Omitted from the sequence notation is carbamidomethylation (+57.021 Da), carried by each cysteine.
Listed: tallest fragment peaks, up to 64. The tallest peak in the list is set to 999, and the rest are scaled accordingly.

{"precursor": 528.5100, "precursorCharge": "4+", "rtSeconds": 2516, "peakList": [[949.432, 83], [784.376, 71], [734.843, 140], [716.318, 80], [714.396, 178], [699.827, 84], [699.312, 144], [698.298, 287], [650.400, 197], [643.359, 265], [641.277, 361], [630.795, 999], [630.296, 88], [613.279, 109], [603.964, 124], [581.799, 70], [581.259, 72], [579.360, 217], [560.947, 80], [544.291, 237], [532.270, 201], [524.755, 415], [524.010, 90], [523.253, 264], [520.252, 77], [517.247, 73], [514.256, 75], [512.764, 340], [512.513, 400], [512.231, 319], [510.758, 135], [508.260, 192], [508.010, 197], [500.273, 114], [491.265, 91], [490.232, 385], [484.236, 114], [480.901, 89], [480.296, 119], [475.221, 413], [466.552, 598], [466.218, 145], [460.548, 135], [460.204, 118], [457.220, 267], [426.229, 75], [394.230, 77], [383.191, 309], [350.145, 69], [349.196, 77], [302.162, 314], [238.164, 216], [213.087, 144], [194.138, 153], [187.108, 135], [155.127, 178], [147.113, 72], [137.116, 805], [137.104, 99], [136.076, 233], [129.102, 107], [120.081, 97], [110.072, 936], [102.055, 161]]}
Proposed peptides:
1. (+42.01)-KMELVAHDPVDKGEEDTR - 90%
Calculated mass: 2110.0001 Da; Precursor mass error: +5.1 ppm; Order not fixed by the main ion series: K1-M2, D8-P9, D11-R18
Assigned peaks: 102.055 imm(E); 110.072 imm(H); 213.087 internal-DP; 426.229 b7++; 466.218 y8-H2O++; 466.552 y12+++; 475.221 y8++; 490.232 y13+++; 523.253 y14+++; 524.010 prec-H2O++++; 524.755 y9++; 532.270 b9++; 544.291 b4; 560.947 y15+++; 581.799 b10++; 603.964 y16+++; 630.795 y11++; 643.359 b5; 714.396 b6; 734.843 y13++; 784.376 y14++; 949.432 y8

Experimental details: Organism of origin: Homo sapiens. Recorded for this sample: material: formalin-fixed paraffin-embedded tumor tissue; clinical group: diffuse large B-cell lymphoma; mixed: patient tumor and super-SILAC cell line standard; extract: tryptic peptides, strong anion exchange fractionation. Tandem mass spectra were obtained by HCD.